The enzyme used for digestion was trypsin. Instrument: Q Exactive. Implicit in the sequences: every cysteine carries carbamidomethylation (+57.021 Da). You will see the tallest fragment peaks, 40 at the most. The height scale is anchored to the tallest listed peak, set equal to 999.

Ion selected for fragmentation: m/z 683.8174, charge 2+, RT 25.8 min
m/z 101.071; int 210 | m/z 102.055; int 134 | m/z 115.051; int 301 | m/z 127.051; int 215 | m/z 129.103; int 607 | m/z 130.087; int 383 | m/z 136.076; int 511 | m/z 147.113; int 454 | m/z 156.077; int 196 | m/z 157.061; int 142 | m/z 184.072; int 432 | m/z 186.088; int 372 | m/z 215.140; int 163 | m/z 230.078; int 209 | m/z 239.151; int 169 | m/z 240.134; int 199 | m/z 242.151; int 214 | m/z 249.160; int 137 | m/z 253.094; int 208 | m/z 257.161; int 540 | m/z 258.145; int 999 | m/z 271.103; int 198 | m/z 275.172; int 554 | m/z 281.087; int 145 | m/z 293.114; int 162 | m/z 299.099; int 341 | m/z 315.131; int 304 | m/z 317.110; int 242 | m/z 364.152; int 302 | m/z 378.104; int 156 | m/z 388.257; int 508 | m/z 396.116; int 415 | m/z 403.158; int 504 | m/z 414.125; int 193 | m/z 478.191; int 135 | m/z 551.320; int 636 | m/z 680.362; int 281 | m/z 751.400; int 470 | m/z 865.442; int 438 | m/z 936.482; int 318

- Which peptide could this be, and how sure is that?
  GGSNDANAEYLQK
Match probability: 99%

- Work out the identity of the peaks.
  101.071 (immonium Q) | 102.055 (immonium E) | 115.051 (b2) | 129.103 (y1-H2O) | 130.087 (y1-NH3) | 136.076 (immonium Y) | 147.113 (y1) | 184.072 (b3-H2O) | 186.088 (internal AN) | 230.078 (internal ND) | 242.151 (internal LQ) | 257.161 (y2-H2O) | 258.145 (y2-NH3) | 275.172 (y2) | 293.114 (internal EY) | 299.099 (b4-NH3) | 315.131 (internal NAE) | 317.110 (internal SND) | 364.152 (internal AEY) | 388.257 (y3) | 414.125 (b5-NH3) | 478.191 (internal NAEY) | 551.320 (y4) | 680.362 (y5) | 751.400 (y6) | 865.442 (y7) | 936.482 (y8)

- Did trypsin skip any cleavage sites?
  No missed cleavages.

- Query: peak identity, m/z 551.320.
  The annotation at m/z 551.320 is y4, which stands for the last 4 residues (YLQK), charge 1+.

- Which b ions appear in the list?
  b2.

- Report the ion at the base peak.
  At m/z 258.145: y2-NH3, corresponding to the last 2 residues (QK), charge 1+ after loss of ammonia.